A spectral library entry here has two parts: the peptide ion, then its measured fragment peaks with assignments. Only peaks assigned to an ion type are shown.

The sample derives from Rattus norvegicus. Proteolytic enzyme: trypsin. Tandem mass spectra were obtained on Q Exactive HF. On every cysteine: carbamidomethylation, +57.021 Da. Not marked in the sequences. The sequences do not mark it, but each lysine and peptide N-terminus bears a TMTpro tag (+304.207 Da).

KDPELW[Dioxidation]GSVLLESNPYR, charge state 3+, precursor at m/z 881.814
175.119	11	y1
305.214	10	cleaved tag
418.208	7	y3-NH3
636.310	16	y5
765.352	12	y6
852.543	69	b2
878.436	15	y7
991.520	20	y8
1050.643	7	a4
1078.639	31	b4
1090.589	9	y9
1163.725	9	a5
1177.621	11	y10
1191.722	29	b5
1234.643	100	y11
1409.792	30	b6
1452.712	20	y12
1535.834	9	b8-H2O
1553.845	12	b8
1565.795	11	y13
1634.904	8	b9-H2O
1652.899	9	b9
1773.880	7	y15-H2O
1791.891	55	y15
Reliability: 0.90

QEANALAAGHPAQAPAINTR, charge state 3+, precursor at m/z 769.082
110.071	36	imm H
175.119	3	y1
297.156	4	int. PAQ
368.193	3	int. PAQA
433.273	3	b1
562.315	4	b2
633.352	5	b3
654.356	2	y6-NH3
671.383	19	y6
742.420	10	y7
747.395	15	b4
818.432	15	b5
853.452	2	y8-NH3
870.479	10	y8
931.516	19	b6
941.516	11	y9
1002.554	16	b7
1021.543	5	y10-NH3
1038.569	100	y10
1073.594	11	b8
1130.613	26	b9
1157.616	4	y11-H2O
1175.627	7	y11
1232.650	10	y12
1239.675	10	a10
1267.670	7	b10
1303.687	9	y13
1374.724	9	y14
1435.759	2	b12
1487.808	3	y15
1563.820	4	b13
2305.229	20	prec
Reliability: 0.99